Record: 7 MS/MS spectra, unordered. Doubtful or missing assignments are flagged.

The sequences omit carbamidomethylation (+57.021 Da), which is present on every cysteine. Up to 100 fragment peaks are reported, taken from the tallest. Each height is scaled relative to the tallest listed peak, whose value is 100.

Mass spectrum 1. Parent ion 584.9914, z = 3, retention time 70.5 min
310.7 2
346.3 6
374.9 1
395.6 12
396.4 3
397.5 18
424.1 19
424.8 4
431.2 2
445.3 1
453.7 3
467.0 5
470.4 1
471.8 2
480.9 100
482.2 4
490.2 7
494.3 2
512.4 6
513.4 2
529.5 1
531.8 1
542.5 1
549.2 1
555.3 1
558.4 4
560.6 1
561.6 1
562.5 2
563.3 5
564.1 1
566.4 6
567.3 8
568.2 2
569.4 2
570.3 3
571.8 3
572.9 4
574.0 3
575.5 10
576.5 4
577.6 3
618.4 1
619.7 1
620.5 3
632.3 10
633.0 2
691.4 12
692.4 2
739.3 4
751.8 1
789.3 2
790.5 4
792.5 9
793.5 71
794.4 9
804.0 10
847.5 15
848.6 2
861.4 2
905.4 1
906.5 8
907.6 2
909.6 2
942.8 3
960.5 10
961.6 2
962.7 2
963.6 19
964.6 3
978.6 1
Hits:
  AFTSLLCGLGLSTTLAK | 0.60
  AFTSLLCLGGLSTTLAK | 0.20
Annotated peaks (best match): y_8²⁺ 395.6; b_7²⁺ 397.5; y_10²⁺ 480.9; b_11²⁺ 567.3; y_6 620.5; y_8 790.5; b_7 793.5; b_7 iso1 794.4; b_16²⁺ 804.0; y_10 960.5; y_10 iso1 961.6; b_9 963.6; b_9 iso1 964.6

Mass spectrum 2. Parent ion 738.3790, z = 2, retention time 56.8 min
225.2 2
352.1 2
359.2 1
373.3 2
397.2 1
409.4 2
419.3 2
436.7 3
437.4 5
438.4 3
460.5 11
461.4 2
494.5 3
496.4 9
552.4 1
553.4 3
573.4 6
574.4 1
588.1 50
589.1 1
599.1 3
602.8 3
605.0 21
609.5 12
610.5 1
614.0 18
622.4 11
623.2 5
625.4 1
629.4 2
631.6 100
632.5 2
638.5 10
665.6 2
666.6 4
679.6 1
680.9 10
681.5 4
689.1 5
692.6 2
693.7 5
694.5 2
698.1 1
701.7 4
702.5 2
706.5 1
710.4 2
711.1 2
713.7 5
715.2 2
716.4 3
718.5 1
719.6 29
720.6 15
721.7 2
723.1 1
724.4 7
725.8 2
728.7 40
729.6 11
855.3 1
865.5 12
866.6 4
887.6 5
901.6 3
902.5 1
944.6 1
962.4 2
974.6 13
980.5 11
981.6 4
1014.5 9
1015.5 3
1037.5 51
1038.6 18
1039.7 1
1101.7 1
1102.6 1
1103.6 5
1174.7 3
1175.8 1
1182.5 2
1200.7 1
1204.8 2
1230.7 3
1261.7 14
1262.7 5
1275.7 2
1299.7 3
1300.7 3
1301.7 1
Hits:
  VTATESYDIHIAR | 0.90
Annotated peaks: b_4 373.3; y_4 496.4; y_10²⁺ 602.8; y_5 609.5; y_5 iso1 610.5; y_11²⁺ 638.5; y_12²⁺ 689.1; y_7 887.6; y_8 974.6; b_9 980.5; b_9 iso1 981.6; y_9 1103.6; b_11 1230.7

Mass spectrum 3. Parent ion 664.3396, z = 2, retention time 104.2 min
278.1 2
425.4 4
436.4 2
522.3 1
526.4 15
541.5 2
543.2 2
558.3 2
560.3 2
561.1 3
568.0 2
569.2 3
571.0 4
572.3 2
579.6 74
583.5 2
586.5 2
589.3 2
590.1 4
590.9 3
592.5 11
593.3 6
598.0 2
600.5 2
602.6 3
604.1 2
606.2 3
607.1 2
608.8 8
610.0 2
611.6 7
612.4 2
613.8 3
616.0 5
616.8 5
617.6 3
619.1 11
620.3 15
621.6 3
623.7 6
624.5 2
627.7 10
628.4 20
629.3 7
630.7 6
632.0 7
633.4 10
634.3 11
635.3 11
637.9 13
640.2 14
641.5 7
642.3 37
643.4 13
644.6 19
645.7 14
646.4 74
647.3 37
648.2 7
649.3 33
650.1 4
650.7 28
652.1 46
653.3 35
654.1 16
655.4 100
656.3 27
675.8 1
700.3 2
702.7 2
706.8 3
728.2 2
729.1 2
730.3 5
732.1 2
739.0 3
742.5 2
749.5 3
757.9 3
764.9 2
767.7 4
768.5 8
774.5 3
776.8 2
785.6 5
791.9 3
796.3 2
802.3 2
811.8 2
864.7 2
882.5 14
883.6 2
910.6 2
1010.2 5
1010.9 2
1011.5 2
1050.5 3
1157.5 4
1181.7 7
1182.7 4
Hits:
  GIFQNIETFMK | 0.99
Annotated peaks: y_2 278.1; y_3 425.4; y_4 526.4; b_5 560.3; y_9²⁺ 579.6; y_6 768.5; b_7 802.3; y_7 882.5; y_7 iso1 883.6; b_9 1050.5; y_9 1157.5; b_10 1181.7; b_10 iso1 1182.7

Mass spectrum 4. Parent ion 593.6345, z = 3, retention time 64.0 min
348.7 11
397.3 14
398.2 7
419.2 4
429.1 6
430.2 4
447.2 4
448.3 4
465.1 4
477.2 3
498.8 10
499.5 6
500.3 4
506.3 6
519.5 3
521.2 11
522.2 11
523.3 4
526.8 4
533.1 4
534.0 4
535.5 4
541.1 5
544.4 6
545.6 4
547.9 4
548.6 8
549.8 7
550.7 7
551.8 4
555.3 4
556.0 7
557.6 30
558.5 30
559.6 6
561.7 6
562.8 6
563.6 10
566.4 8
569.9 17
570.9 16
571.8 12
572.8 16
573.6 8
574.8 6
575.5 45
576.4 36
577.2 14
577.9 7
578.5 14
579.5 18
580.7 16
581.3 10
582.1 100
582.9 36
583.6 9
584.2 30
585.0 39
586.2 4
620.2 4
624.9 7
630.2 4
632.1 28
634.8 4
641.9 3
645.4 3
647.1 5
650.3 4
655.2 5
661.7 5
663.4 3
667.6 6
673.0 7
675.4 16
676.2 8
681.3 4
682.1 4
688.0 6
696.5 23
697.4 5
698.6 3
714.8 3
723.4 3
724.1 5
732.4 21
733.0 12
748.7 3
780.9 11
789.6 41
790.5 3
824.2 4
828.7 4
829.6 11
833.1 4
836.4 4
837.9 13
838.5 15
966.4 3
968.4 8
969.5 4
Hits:
  LDLM[+15.9949]DSGTNALDILSGK | 0.40
Annotated peaks: b_12²⁺ or y_6 632.1

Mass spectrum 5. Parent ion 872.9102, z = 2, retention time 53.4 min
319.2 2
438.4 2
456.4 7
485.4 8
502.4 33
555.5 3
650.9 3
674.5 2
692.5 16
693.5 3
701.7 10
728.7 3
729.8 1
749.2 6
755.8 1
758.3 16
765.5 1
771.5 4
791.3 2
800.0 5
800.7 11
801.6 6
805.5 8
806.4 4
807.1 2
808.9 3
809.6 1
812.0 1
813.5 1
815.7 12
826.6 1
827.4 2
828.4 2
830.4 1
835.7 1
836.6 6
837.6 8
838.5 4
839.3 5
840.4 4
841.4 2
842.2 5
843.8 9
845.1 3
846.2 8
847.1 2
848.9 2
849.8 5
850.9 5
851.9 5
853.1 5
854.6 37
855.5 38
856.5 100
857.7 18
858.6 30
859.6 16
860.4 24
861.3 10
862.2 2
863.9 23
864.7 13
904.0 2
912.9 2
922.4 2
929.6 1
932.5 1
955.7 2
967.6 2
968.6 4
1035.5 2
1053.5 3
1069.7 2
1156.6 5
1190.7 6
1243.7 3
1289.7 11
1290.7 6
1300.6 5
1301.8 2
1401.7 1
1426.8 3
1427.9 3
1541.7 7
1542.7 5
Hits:
  DDITGSSTYIHVHDGK | 0.99
Annotated peaks: y_3 319.2; y_4 456.4; b_5 502.4; y_5 555.5; y_12²⁺ 650.9; y_6 692.5; y_6 iso1 693.5; y_13²⁺ 701.7; y_14²⁺ 758.3; y_7 805.5; y_7 iso1 806.4; y_15²⁺ 815.7; precursor-H2O²⁺ 863.9; y_8 968.6; b_10-H2O 1035.5; b_10 1053.5; y_10 1156.6; b_11 1190.7; y_11 1243.7; b_12 1289.7; b_12 iso1 1290.7; y_12 1300.6; y_12 iso1 1301.8; b_13 1426.8; b_13 iso1 1427.9; b_14 1541.7; b_14 iso1 1542.7

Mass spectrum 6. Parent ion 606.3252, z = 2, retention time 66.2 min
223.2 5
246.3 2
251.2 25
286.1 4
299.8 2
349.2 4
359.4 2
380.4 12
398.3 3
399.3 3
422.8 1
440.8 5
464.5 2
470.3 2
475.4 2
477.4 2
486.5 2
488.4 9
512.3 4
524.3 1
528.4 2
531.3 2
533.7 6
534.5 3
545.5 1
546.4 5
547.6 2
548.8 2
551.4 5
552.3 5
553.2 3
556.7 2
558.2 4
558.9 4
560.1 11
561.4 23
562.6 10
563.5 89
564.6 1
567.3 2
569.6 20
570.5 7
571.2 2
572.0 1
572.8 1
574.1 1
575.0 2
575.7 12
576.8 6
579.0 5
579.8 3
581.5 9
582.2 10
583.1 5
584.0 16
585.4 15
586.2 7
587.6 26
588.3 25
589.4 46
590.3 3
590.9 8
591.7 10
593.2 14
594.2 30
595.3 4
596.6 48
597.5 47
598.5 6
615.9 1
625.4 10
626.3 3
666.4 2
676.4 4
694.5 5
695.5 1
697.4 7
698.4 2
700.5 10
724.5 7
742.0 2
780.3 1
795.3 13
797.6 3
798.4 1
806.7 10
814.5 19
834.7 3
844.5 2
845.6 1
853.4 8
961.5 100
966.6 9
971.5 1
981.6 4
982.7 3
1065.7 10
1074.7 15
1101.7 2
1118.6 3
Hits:
  HLFNPDEIVK | 0.99
Annotated peaks: a_2 223.2; y_2 246.3; b_2 251.2; y_3 359.4; b_3-H2O 380.4; b_3 398.3; y_4 488.4; b_4 512.3; y_5-H2O 585.4; y_5-H2O iso1 586.2; y_6 700.5; b_6 724.5; y_7 814.5; b_7 853.4; y_8 961.5; b_8 966.6; b_9 1065.7; y_9 1074.7

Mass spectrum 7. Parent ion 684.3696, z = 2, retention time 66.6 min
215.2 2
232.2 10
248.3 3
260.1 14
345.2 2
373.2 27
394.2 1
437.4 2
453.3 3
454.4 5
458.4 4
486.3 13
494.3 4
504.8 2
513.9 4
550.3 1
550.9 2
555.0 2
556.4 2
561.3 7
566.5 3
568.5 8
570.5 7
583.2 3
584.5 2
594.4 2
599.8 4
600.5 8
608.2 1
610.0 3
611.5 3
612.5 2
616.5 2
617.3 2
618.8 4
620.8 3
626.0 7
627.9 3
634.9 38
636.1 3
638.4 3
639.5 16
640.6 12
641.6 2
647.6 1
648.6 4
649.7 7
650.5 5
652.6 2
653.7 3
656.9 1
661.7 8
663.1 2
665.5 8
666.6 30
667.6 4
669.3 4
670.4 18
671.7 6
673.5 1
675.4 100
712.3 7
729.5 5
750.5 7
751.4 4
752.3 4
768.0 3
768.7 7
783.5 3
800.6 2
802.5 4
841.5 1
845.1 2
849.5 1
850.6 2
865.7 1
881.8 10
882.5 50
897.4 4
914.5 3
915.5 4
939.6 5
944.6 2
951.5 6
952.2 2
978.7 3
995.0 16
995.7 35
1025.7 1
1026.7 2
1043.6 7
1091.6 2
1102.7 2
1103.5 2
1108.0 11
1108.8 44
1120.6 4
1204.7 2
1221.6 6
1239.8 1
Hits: no confident match

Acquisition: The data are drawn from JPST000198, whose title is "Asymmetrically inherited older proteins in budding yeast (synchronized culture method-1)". This sample is of Saccharomyces cerevisiae origin. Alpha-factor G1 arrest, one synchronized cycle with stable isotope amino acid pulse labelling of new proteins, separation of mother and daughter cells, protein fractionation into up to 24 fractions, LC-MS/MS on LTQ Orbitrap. Enzyme used for proteolysis: trypsin. Measured on LTQ Orbitrap. The fragment scans are low resolution (about ±0.5 m/z).